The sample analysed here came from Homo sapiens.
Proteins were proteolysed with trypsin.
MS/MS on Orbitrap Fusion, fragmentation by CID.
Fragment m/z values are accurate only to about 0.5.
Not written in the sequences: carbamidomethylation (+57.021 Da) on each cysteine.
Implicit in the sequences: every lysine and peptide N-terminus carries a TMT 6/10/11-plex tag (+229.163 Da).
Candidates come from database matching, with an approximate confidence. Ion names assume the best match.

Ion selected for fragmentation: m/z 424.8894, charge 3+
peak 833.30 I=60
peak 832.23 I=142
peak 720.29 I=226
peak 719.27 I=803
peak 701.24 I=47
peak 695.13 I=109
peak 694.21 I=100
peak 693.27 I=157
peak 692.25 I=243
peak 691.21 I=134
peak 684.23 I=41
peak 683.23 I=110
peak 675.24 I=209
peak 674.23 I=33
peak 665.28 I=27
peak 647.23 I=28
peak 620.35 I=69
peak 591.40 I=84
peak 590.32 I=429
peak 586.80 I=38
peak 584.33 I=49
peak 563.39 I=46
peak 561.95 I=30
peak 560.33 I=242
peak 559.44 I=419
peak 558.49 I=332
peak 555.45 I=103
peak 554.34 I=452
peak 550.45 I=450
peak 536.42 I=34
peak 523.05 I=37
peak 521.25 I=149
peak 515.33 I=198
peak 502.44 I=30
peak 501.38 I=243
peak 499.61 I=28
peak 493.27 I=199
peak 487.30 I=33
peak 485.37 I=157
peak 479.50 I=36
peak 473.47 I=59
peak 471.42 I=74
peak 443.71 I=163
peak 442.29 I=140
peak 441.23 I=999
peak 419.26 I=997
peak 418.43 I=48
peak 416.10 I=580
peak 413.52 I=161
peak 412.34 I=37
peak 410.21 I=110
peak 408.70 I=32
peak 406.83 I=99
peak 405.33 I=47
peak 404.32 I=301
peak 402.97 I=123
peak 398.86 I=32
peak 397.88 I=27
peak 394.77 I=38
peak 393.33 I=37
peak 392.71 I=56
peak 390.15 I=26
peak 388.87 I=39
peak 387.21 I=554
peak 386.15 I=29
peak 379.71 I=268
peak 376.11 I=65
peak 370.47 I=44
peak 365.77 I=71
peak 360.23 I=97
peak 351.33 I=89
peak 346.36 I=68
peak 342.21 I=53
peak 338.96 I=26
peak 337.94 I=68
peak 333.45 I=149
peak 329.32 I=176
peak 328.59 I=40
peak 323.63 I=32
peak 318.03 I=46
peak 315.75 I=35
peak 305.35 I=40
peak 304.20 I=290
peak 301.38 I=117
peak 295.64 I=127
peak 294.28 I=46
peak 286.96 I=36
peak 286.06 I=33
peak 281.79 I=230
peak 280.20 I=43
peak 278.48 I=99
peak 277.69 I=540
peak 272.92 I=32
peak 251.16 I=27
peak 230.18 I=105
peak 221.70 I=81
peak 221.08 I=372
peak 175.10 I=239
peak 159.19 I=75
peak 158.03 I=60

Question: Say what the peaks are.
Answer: 175.10: y1 +R | 304.20: y2 +E | 441.23: y3 +H | 221.08: y3++ | 554.34: y4 +I | 277.69: y4++ | 683.23: y5 +E | 342.21: y5++ | 404.32: b2 +SS | 590.32: b3 +W | 719.27: b4 +E | 360.23: b4++ | 485.37: b6++ +IH | 351.33: b4-H2O++ | 419.26: prec-H2O+++ | 405.33: b2 iso1 | 442.29: y3 iso1 | 555.45: y4 iso1 | 591.40: b3 iso1 | 684.23: y5 iso1 | 720.29: b4 iso1

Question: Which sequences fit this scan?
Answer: SSWEIHER (very high, 99%)

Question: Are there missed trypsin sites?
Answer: Count: 0.

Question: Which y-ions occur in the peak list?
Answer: y1, y2, y3, y4 and y5.

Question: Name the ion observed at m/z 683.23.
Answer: What appears at m/z 683.23 is y5, namely the last 5 residues (EIHER), charge 1+.

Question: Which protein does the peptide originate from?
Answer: Golgin subfamily B member 1 (GOLGB1, Q14789), residues 2957 to 2964.